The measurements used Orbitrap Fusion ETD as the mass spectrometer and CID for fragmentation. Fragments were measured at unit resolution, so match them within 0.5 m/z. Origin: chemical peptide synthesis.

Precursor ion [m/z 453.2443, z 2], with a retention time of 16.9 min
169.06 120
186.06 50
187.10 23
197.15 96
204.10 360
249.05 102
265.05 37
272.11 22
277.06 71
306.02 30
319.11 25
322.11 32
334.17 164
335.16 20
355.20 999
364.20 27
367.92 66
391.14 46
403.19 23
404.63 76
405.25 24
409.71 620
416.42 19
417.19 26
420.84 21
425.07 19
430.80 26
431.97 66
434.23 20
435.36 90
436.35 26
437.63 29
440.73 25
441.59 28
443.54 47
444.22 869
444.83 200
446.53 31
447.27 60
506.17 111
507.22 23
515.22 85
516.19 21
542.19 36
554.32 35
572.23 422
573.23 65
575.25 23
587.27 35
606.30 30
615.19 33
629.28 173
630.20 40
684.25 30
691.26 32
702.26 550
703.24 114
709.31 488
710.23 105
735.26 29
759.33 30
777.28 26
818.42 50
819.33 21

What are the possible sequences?
1. PVHGPVDGK	99%

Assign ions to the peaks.
y_7^2+ = 355.20 | p-18^2+ = 444.22 | b_7 = 702.26 | y_7 = 709.31 | y_6 = 572.23 | y_2 = 204.10 | b_3 = 334.17 | a_2 = 169.06 | b_7 M+1 = 703.24 | y_7 M+1 = 710.23 | y_5-18^2+ = 249.05 | b_2 = 197.15 | y_5 = 515.22 | y_6 M+1 = 573.23 | y_2-18 = 186.06 | b_4 = 391.14 | b_6 = 587.27 | y_6-18 = 554.32 | y_7-18 = 691.26 | b_7-18 = 684.25 | b_8 = 759.33 | y_3 = 319.11 | y_5 M+1 = 516.19

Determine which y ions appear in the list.
y2, y3, y5, y6 and y7.

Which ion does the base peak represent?
At m/z 355.20: y_7^2+, corresponding to the last 7 residues (HGPVDGK), charge 2+.

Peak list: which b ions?
b2, b3, b4, b6, b7 and b8.